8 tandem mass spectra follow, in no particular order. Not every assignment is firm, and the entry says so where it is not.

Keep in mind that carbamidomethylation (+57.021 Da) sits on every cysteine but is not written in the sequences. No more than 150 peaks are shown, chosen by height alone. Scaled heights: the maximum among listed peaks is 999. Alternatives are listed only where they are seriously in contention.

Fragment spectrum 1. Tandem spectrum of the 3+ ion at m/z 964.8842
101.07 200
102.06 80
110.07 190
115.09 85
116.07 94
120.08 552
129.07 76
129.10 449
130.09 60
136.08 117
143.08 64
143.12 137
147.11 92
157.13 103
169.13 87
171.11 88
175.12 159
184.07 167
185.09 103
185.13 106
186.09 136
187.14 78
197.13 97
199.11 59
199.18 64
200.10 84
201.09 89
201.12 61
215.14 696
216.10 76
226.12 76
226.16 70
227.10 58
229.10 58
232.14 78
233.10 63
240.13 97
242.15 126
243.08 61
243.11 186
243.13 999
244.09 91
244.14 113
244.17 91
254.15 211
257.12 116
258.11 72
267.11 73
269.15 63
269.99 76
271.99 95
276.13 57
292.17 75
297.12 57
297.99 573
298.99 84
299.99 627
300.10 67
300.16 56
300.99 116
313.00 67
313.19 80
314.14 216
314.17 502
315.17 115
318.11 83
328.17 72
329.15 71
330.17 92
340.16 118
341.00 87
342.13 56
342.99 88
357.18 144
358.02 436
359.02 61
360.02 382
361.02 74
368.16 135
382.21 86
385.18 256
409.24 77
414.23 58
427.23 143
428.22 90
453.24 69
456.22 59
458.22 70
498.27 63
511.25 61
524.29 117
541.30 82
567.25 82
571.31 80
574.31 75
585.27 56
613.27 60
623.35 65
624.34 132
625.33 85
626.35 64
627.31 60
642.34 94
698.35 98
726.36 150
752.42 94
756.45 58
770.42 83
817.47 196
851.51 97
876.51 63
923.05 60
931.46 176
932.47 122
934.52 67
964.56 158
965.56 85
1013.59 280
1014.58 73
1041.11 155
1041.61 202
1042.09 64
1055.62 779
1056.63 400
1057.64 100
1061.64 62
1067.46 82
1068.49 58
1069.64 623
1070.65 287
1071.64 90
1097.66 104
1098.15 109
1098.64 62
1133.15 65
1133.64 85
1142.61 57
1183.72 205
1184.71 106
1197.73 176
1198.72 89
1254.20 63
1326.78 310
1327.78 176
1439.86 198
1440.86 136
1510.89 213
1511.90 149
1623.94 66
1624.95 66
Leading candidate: no reliable match

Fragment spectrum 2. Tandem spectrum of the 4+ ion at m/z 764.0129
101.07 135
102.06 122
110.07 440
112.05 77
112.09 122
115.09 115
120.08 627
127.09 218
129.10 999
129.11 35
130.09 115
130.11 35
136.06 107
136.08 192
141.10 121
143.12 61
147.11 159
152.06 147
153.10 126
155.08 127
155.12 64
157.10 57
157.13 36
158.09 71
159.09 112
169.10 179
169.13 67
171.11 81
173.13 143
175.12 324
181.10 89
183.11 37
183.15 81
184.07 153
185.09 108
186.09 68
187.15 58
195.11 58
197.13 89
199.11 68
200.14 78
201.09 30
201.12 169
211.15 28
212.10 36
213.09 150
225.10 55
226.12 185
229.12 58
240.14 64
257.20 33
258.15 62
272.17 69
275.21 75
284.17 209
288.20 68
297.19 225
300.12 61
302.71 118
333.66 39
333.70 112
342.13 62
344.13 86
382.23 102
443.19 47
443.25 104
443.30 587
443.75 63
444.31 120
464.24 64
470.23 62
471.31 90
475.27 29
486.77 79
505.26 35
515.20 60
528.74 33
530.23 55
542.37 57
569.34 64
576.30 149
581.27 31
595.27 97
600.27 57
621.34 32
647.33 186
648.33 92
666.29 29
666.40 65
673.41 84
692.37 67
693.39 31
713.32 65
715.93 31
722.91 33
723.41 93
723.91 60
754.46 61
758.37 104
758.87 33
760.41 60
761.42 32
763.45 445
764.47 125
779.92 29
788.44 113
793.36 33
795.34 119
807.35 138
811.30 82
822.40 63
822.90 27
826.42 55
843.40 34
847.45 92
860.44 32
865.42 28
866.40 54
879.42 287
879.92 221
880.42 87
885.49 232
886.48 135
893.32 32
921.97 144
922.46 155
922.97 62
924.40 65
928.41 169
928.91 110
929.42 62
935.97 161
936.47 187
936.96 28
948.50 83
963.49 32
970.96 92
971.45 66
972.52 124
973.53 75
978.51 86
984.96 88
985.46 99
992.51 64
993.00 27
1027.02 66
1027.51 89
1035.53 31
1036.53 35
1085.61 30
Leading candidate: unassigned

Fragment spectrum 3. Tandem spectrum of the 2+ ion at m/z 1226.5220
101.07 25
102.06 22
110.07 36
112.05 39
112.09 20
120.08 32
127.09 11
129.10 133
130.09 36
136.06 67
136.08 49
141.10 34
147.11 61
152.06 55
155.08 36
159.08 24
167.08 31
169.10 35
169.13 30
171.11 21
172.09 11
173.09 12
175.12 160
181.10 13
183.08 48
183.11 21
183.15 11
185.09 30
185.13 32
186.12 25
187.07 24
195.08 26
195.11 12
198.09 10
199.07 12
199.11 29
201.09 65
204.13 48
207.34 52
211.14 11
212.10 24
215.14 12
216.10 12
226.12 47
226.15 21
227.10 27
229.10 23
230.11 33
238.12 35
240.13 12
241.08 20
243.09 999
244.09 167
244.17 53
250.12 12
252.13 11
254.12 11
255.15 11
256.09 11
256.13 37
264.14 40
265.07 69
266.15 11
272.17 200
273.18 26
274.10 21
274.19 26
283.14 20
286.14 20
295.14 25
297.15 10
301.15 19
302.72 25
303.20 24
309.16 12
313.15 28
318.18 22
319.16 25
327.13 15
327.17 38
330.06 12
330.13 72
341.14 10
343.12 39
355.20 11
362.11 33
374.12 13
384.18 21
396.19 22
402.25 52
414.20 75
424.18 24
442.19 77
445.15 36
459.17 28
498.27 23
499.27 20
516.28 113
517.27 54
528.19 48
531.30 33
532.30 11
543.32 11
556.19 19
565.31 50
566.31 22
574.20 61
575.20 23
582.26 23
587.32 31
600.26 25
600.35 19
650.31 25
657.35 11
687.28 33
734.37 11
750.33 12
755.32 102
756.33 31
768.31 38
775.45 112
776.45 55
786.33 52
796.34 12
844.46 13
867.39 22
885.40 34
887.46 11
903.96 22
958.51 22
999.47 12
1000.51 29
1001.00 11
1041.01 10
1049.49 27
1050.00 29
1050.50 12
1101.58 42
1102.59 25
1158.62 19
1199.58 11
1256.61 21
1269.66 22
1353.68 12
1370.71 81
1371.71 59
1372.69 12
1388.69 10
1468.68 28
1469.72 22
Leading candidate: TAFM(+15.99)GYT(+79.97)WRRM(+15.99)NHDGNGAVR [tentative] or T(+79.97)AFM(+15.99)GYTWRRM(+15.99)NHDGNGAVR [doubtful]
Localization is not certain.
Peaks accounted for for the leading candidate: 175.12 y(1), 274.19 y(2), 402.25 y(4), 173.09 b(2), 687.28 b(6), 155.08 b(2)-H2O, 110.07 imm(H), 112.09 imm(R-NH3), 120.08 imm(F), 136.08 imm(Y)

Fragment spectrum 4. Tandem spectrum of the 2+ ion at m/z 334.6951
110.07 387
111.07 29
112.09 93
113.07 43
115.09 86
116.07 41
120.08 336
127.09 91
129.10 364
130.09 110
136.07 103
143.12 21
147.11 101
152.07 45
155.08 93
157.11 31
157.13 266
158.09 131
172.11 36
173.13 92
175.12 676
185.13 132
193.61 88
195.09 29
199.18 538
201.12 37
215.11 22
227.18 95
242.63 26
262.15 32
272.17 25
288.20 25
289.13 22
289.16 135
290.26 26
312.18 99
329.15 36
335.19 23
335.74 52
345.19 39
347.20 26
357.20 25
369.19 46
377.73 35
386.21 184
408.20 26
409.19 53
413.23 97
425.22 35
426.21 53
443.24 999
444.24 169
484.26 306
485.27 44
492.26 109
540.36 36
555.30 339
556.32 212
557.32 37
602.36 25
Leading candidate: GPGGRPK [doubtful]
Peaks accounted for: 147.11 y(1), 155.08 b(2), 425.22 b(5), 129.10 y(1)-H2O, 130.09 y(1)-NH3, 408.20 b(5)-NH3, 127.09 a(2), 112.09 imm(R-NH3)

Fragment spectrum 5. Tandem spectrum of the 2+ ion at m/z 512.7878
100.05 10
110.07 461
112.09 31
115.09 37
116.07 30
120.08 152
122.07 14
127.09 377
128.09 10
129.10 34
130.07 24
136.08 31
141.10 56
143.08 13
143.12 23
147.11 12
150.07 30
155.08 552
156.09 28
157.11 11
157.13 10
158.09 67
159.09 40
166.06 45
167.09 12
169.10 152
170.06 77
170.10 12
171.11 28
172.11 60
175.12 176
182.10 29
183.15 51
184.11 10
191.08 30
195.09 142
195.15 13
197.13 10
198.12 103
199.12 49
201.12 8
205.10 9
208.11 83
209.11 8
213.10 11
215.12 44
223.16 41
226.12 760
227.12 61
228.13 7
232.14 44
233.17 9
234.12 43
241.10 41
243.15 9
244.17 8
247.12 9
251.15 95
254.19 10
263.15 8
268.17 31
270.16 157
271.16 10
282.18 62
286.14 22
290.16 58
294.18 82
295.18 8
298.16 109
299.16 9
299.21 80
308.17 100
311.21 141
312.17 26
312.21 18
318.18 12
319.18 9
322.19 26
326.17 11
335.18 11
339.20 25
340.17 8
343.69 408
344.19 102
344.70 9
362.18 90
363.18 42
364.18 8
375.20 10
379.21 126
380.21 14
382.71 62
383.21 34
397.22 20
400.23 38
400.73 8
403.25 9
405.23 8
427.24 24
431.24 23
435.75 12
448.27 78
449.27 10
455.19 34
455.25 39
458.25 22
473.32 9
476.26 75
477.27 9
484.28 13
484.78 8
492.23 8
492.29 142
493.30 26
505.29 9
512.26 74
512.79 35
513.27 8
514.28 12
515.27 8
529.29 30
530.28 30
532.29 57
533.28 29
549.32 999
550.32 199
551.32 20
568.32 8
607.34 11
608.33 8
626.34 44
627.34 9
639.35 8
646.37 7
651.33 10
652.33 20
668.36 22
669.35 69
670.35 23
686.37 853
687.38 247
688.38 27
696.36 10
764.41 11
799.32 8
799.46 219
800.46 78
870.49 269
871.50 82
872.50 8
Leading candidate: none found

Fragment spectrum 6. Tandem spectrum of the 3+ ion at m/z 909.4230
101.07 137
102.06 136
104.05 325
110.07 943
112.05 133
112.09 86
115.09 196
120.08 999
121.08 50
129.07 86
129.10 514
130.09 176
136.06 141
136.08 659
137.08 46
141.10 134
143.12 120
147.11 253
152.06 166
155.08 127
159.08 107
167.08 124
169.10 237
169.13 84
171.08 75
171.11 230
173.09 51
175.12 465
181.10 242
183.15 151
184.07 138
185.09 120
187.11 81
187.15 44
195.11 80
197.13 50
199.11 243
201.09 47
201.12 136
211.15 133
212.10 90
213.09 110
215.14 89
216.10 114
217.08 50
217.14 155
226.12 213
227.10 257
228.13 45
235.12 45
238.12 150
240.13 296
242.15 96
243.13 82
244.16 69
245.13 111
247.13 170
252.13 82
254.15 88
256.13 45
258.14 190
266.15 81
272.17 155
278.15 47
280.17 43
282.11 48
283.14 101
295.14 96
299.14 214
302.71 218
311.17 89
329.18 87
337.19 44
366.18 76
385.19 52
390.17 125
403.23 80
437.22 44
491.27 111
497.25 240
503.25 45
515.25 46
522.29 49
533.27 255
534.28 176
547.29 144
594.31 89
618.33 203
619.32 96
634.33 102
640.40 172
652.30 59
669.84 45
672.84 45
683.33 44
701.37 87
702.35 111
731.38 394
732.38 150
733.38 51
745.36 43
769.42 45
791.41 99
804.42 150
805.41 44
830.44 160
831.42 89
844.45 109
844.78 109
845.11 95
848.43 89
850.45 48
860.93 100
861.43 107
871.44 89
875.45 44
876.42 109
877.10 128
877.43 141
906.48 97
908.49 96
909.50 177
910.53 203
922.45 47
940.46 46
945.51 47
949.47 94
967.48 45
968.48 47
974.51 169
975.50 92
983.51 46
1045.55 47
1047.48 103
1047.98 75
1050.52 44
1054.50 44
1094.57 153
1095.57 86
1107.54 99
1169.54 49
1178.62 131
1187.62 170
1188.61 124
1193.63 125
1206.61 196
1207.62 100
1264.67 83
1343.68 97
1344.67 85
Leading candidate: unknown

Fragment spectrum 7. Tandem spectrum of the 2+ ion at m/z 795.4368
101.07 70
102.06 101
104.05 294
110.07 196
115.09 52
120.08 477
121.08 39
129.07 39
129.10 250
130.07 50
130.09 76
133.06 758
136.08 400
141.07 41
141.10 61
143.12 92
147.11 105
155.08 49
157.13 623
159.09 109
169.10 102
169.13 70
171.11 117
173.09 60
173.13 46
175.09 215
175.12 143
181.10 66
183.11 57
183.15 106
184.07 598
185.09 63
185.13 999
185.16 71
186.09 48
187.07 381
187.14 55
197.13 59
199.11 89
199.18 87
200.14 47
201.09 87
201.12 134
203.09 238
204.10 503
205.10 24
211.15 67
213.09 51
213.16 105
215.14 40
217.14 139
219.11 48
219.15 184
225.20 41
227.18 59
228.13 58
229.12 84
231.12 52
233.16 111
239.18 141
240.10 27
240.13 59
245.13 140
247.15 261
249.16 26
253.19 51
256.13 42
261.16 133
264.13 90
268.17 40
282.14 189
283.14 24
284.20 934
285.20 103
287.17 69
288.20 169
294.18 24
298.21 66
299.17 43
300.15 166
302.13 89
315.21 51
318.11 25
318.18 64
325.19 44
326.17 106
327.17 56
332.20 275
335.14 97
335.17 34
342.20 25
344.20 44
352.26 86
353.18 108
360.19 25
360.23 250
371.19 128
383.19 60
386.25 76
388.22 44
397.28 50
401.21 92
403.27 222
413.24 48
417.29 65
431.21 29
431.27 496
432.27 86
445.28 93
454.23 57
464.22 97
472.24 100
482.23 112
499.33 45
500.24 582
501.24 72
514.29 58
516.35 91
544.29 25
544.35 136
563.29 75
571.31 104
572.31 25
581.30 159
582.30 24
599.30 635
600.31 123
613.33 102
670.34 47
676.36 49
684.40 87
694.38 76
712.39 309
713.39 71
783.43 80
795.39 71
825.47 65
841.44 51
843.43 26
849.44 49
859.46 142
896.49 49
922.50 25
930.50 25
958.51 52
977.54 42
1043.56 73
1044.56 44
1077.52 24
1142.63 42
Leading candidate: no reliable match

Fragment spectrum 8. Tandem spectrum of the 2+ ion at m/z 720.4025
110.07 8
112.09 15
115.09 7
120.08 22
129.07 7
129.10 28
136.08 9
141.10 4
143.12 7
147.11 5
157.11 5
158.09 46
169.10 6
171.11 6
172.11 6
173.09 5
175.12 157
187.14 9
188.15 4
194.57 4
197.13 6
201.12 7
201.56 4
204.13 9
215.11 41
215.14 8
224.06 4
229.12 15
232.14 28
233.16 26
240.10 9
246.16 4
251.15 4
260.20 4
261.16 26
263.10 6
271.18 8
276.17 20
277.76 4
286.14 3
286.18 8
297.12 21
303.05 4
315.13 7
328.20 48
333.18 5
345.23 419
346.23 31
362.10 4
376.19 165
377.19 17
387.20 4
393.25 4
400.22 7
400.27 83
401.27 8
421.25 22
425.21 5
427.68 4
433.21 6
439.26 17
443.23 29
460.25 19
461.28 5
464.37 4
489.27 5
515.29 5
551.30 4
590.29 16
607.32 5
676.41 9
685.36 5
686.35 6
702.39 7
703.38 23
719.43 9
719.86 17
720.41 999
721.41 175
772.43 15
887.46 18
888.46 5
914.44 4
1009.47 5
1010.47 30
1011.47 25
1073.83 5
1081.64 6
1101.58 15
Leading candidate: none found

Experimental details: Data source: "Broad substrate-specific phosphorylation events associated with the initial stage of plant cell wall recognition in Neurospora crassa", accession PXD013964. The sample comes from Neurospora crassa. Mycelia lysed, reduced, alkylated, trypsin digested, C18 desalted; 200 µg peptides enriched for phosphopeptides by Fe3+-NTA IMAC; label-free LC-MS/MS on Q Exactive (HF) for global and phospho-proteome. The peptides come from proteins digested with trypsin.